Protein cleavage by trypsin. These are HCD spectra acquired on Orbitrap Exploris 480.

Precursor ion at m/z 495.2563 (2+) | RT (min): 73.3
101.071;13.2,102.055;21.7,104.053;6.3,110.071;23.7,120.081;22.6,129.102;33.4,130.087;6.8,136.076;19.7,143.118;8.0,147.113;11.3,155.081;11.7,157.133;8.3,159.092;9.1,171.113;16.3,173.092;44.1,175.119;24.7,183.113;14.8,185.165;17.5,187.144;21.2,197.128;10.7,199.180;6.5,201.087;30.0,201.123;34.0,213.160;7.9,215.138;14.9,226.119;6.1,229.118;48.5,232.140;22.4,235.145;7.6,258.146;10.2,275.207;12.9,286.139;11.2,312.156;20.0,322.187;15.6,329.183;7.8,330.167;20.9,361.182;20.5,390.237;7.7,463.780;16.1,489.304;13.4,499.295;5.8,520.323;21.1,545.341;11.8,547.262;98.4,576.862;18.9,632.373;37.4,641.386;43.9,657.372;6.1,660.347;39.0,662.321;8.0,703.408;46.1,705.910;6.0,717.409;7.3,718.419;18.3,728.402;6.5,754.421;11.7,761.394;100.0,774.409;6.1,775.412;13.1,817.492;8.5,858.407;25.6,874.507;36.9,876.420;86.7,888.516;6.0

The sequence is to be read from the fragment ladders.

For the precursor at m/z 495.2563 in charge state 2+, the neutral mass is 988.498 Da.

Reading from the C-terminal end, the y series starts at water plus a proton (19.018):
y1 175.119: +156.101 = R
y2 232.140: +57.021 = G
y3 361.182: +129.042 = E
y4 547.262: +186.080 = W
y5 660.347: +113.085 = L/I
y6 761.394: +101.047 = T
y7 876.420: +115.026 = D
Last y -> MH+ (whole peptide): 113.09 = L/I

Beginning at a proton (1.007), read the b ions from the N-terminus:
b2 229.118: +228.111 = a mass that would fit D + L/I, or E + V, or M + P
b3 330.167: +101.049 = T

The matched peptide reads IDTLWEGR and has a calculated mass of 988.498 Da. The mass differences alone cannot distinguish L from I.

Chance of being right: 99%
Assigned peaks:
- y1, 175.119
- y2, 232.140
- y3, 361.182
- y4, 547.262
- y5, 660.347
- y6, 761.394
- y7, 876.420
- b2, 229.118
- b3, 330.167
- y7-H2O, 858.407
- b3-H2O, 312.156
- a2, 201.123
- TL-CO internal, 187.144
- TL-H2O internal, 197.128
- TL internal, 215.138
- E immonium, 102.055
- W immonium, 159.092